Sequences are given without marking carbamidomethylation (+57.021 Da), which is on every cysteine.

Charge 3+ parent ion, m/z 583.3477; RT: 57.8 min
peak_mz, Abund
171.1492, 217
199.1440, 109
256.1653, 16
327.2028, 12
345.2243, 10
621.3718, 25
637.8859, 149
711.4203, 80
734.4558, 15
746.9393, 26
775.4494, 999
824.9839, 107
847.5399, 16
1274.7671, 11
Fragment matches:
- y3, 345.2243
- y5, 621.3718
- y6, 734.4558
- y7, 847.5399
- y11, 1274.7671
- y11^2, 637.8859
- y12^2, 711.4203
- y13^2, 746.9393
- y14^2, 775.4494
- y15^2, 824.9839
- b2, 199.1440
- b3, 256.1653
- b4, 327.2028
- a2, 171.1492
Candidates:
* VVGAFPMAKLLYLGIR	99%
Mods: none
Formula: C84H138N20O18S
Explained intensity: 100%

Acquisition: Recorded for this sample: run type: standard. Tandem mass spectra were obtained by HCD. The sample consists of synthetic peptides.